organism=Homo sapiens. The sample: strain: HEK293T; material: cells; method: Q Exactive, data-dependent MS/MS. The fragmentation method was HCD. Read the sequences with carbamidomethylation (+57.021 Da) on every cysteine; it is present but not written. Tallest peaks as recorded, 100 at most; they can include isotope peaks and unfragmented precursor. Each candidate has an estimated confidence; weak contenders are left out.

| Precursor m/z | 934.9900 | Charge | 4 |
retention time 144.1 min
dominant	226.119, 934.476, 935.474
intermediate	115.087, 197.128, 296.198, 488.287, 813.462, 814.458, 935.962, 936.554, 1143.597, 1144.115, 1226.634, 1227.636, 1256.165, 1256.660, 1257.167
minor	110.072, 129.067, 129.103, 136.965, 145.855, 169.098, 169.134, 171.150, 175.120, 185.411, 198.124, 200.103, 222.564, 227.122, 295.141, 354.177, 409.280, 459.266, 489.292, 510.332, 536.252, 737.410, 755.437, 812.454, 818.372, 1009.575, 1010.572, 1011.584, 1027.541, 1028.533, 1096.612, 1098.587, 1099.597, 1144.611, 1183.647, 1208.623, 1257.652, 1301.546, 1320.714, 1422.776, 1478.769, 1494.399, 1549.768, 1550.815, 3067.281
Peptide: PVVLTSGTGSQAQPQPAANQALAAGTHSSPVPGSIGVAGR
Estimated probability: 0.90
Alternative assignments: -
Modified residues: none | Formula: C159H262N50O54 | Monoisotopic mass: 3735.9292 Da | Share of listed intensity explained: 57% | Bonds covered: 19 of 39 | Protein match: Pumilio homolog 1 (PUM1, Q14671) | Protein positions: 35-74 | Organism: Homo sapiens | Residues whose order the peaks leave open: P1-V2, S6-G7, S10-Q11, P14-Q15, P16-A24, G25-T26, P30-V31, P32-I35, G36-G39
Assignments: 110.072 H immonium; 129.067 internal AG; 169.098 internal PA; 169.134 a2; 175.120 y1; 197.128 b2; 198.124 internal QP-CO; 200.103 internal QA; 226.119 internal QP; 227.122 internal QP isotope; 296.198 b3; 354.177 internal QPQ; 409.280 b4; 459.266 y5; 510.332 b5; 737.410 b8-H2O; 755.437 b8; 812.454 b9; 813.462 y9; 814.458 y9 isotope; 1009.575 y11; 1027.541 b11; 1028.533 y33+++; 1096.612 y12; 1098.587 b12; 1099.597 b12 isotope; 1143.597 y25++; 1183.647 y13; 1208.623 b13-H2O; 1226.634 b13; 1227.636 b13 isotope; 1256.165 y27++; 1256.660 y27++ isotope; 1257.167 y27++ 2nd isotope; 1320.714 y14; 1478.769 y16